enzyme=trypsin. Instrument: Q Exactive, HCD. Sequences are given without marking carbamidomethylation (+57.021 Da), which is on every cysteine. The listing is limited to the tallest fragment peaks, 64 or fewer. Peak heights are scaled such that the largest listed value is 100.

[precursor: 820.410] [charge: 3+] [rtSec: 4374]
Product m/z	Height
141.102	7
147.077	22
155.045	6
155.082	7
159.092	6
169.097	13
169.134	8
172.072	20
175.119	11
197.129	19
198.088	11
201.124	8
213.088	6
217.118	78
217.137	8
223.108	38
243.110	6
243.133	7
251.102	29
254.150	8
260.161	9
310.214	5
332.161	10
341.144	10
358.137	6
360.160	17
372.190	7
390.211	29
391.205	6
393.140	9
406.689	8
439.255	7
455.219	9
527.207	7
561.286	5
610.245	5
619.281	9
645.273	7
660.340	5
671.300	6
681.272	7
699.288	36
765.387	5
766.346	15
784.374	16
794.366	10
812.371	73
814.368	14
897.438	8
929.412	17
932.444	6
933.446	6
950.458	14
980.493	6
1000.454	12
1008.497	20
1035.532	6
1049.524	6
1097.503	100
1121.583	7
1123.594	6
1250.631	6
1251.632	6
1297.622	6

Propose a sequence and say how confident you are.
1) SYLGGTVSNAVITVPAYFNDSQR (high)

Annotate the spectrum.
y1: 175.12
a2: 223.11
b2: 251.10
internal PAY: 332.16
internal VSNA: 372.19
y3: 390.21
y5: 619.28
b7-H2O: 660.34
b8: 765.39
y6: 766.35
y7: 929.41
b10-H2O: 932.44
b10-NH3: 933.45
b10: 950.46
y8: 1000.45
b11: 1049.52
y9: 1097.50
y11: 1297.62